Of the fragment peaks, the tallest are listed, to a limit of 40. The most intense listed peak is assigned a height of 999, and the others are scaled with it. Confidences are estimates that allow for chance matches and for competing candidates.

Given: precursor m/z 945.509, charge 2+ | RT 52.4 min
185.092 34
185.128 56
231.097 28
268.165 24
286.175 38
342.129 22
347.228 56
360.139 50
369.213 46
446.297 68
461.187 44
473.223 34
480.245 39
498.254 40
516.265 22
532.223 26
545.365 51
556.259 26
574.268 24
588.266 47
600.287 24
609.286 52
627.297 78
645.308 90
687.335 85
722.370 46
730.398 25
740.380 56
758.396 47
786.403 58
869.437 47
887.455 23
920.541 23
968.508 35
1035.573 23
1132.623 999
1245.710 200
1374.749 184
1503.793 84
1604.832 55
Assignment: LATTEELPDEFVVVTVK
Reliability: 99%
Elemental formula: C86H140N18O29; Order taken from the database: L1-A2, E10-V12, T15-K17
Peak labels: {"1132.623": "y10", "1245.710": "y11", "1374.749": "y12", "645.308": "b6", "687.335": "internal PDEFVV", "1503.793": "y13", "627.297": "b6-18", "446.297": "y4", "740.380": "b7-18", "347.228": "y3", "185.128": "b2", "1604.832": "y14", "545.365": "y5", "360.139": "internal TEE", "758.396": "b7", "588.266": "internal PDEFV", "369.213": "b4-18", "461.187": "internal TTEE", "498.254": "b5-18", "286.175": "b3", "473.223": "internal TEEL", "231.097": "internal TE", "730.398": "a7", "268.165": "b3-18", "920.541": "y8", "1035.573": "y9", "516.265": "b5", "342.129": "internal PDE"}

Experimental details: The digesting enzyme was trypsin. Measured on Q Exactive Plus.